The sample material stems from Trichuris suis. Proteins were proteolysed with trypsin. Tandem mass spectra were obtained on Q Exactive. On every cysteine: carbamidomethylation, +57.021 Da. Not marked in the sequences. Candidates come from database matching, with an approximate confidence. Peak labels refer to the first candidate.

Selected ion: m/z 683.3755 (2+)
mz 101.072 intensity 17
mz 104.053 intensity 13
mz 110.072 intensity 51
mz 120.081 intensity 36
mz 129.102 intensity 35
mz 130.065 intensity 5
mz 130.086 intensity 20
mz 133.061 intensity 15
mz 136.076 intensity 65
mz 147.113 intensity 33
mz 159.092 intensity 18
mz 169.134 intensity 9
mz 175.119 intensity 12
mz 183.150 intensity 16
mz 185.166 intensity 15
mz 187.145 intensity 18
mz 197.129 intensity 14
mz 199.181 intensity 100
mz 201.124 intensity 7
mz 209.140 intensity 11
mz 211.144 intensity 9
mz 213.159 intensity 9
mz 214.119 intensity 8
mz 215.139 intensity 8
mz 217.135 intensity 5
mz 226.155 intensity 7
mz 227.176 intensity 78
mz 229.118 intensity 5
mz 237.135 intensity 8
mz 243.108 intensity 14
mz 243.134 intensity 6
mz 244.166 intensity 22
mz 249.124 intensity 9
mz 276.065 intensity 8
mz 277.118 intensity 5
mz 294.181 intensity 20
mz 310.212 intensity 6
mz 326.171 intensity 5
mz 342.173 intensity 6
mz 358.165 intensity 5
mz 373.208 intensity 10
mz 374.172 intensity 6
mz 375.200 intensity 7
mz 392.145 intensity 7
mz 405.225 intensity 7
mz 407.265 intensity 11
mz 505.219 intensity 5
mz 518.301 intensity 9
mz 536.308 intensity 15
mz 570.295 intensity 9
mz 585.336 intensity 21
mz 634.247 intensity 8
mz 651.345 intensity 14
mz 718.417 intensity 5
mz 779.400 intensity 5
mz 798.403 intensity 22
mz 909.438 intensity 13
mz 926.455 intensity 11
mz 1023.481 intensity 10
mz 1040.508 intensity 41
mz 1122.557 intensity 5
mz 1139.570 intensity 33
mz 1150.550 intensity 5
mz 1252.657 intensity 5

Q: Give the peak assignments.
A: 147.113 = y1 +K, 294.181 = y2 +F, 407.265 = y3 +L, 536.308 = y4 +E, 326.171 = y5^2+ +D, 798.403 = y6 +F, 926.455 = y7 +Q, 1040.508 = y8 +N, 1139.570 = y9 +V, 570.295 = y9^2+, 1252.657 = y10 +L, 227.176 = b2 +IL, 129.102 = y1-H2O, 130.086 = y1-NH3, 518.301 = y4-H2O, 909.438 = y7-NH3, 1023.481 = y8-NH3, 1122.557 = y9-NH3, 199.181 = a2, 185.166 = int LV-CO, 213.159 = int LV, 214.119 = int VN, 215.139 = int EL-CO, 243.108 = int NQ, 243.134 = int EL, 392.145 = int FDE, 101.072 = imm Q, 120.081 = imm F

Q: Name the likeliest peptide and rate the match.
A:
1. ILVNQFDELFK	99%

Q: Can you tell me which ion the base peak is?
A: The peak at m/z 199.181 is a2: the first 2 residues (IL), charge 1+, minus CO.

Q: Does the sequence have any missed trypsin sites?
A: No missed sites.

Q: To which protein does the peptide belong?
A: Damage-control phosphatase ARMT1 (M513_00210, A0A085MPA1), residues 686 to 696 (not unique: other genes encoding it, 1).